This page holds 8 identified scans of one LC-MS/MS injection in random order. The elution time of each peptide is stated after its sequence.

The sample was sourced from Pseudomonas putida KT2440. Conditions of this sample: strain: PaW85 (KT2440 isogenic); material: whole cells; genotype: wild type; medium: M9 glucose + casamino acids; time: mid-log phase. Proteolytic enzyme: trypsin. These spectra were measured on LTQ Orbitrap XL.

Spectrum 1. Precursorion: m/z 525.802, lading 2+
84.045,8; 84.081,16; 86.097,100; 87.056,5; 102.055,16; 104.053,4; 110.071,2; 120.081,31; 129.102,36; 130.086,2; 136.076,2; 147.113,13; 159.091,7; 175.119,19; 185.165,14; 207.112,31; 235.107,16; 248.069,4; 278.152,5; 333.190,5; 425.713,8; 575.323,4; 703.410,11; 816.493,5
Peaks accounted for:
m/z 84.045: E-H2O immonium
m/z 84.081: K-NH3 immonium
m/z 86.097: L/I immonium
m/z 102.055: E immonium
m/z 120.081: F immonium
m/z 129.102: y1-H2O
m/z 130.086: y1-NH3
m/z 147.113: y1
m/z 159.091: W immonium
m/z 207.112: a2
m/z 235.107: b2
m/z 333.190: y2
m/z 575.323: y4
m/z 703.410: y5
m/z 816.493: y6
What it could be:
1. SFIKLEWK [confident]
Elution time: 147.3 minutes

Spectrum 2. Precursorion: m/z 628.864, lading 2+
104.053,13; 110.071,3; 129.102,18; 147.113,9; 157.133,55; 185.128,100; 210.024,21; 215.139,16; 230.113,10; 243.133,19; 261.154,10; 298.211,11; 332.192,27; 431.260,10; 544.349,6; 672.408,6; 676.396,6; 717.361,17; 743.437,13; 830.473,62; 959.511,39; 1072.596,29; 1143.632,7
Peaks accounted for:
m/z 129.102: y1-H2O
m/z 147.113: y1
m/z 157.133: a2
m/z 185.128: b2
m/z 215.139: internal LE-CO
m/z 243.133: internal LE
m/z 261.154: y3
m/z 298.211: b3
m/z 332.192: y4
m/z 431.260: y5
m/z 544.349: y6
m/z 672.408: y7
m/z 743.437: y8
m/z 830.473: y9
m/z 959.511: y10
m/z 1072.596: y11
m/z 1143.632: y12
What it could be:
1. IALESAQLVAGGK [confident]
Elution time: 117.1 minutes

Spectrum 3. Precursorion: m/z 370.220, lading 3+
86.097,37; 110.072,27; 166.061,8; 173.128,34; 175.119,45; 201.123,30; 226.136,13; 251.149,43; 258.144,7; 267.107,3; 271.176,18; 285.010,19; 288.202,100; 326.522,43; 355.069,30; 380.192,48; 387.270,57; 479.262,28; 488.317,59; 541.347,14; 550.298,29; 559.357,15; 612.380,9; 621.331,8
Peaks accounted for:
m/z 86.097: L/I immonium
m/z 110.072: H immonium
m/z 173.128: internal TV-CO
m/z 175.119: y1
m/z 201.123: internal TV
m/z 251.149: b2
m/z 267.107: internal HE
m/z 271.176: y2-NH3
m/z 288.202: y2
m/z 380.192: b3
m/z 387.270: y3
m/z 479.262: b4
m/z 488.317: y4
m/z 541.347: y5-H2O
m/z 550.298: b5
m/z 559.357: y5
m/z 612.380: y6-H2O
m/z 621.331: b6
What it could be:
1. LHEVAATVLR [confident]
Elution time: 74.0 minutes

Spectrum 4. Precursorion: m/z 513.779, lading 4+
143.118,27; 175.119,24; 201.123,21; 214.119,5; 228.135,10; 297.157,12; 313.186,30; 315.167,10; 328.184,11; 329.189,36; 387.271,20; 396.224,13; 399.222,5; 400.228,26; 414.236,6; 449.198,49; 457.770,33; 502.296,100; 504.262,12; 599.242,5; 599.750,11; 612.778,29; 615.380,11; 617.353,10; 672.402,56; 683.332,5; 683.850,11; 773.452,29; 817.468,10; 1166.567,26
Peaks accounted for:
m/z 175.119: y1
m/z 228.135: b2
m/z 297.157: b5²⁺
m/z 328.184: internal DIV
m/z 387.271: y3
m/z 399.222: internal GIDI
m/z 502.296: y4
m/z 615.380: y5
m/z 672.402: y6
m/z 773.452: y7
m/z 1166.567: b10
What it could be:
1. VQVEHTITEEITGIDIVR [confident]
Elution time: 178.9 minutes

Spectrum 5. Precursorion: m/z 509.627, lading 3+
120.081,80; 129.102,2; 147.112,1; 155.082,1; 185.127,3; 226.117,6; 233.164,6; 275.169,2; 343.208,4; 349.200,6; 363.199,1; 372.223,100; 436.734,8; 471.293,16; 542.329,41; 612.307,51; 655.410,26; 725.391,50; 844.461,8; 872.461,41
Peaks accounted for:
m/z 120.081: F immonium
m/z 129.102: y1-H2O
m/z 147.112: y1
m/z 155.082: internal PG
m/z 185.127: internal LA
m/z 226.117: internal PGA
m/z 275.169: y3
m/z 343.208: b3
m/z 363.199: b7²⁺
m/z 372.223: y4
m/z 436.734: b8²⁺
m/z 471.293: y5
m/z 542.329: y6
m/z 612.307: b6
m/z 655.410: y7
m/z 725.391: b7
m/z 844.461: a8
m/z 872.461: b8
What it could be:
1. SVRPGDLFLAVPGAK [confident]
Elution time: 156.5 minutes

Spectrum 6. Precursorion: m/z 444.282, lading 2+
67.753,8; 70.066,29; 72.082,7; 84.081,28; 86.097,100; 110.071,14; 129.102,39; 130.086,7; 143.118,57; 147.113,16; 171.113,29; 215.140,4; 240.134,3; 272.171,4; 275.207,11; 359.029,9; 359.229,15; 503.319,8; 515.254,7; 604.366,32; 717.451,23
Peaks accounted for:
m/z 72.082: V immonium
m/z 84.081: K-NH3 immonium
m/z 86.097: L/I immonium
m/z 129.102: y1-H2O
m/z 130.086: y1-NH3
m/z 143.118: a2
m/z 147.113: y1
m/z 171.113: b2
m/z 215.140: internal LT
m/z 275.207: y2
m/z 359.229: y6²⁺
m/z 503.319: y4
m/z 604.366: y5
m/z 717.451: y6
What it could be:
1. GLLTVEKK [confident]
Elution time: 55.2 minutes

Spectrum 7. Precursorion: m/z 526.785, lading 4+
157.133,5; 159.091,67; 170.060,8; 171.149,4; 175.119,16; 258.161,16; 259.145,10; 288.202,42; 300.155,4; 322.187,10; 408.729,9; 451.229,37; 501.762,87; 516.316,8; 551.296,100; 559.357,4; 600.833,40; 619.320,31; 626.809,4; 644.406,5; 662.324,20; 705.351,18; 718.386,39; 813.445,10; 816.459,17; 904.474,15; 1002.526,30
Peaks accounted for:
m/z 157.133: a2
m/z 159.091: W immonium
m/z 175.119: y1
m/z 288.202: y2
m/z 322.187: b3
m/z 408.729: y7²⁺
m/z 451.229: b4
m/z 501.762: y9²⁺
m/z 516.316: y4
m/z 551.296: y10²⁺
m/z 600.833: y11²⁺
m/z 619.320: b6
m/z 644.406: y5
m/z 718.386: b7
m/z 816.459: y7
m/z 904.474: b8
m/z 1002.526: y9
What it could be:
1. ALHEPAVWVVGEGDKVELR [confident]
Elution time: 148.1 minutes

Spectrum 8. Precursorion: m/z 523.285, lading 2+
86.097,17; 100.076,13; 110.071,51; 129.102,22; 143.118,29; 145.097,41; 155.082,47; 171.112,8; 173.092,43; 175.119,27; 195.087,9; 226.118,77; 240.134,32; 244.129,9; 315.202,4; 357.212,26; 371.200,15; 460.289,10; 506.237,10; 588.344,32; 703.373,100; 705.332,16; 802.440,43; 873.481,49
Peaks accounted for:
m/z 86.097: L/I immonium
m/z 143.118: internal AV-CO
m/z 145.097: a2
m/z 155.082: b2-H2O
m/z 171.112: internal AV
m/z 173.092: b2
m/z 175.119: y1
m/z 226.118: b3-H2O
m/z 244.129: b3
m/z 460.289: y4
m/z 588.344: y5
m/z 703.373: y6
m/z 802.440: y7
m/z 873.481: y8
What it could be:
1. ATAVDQATIR [confident]
Elution time: 52.3 minutes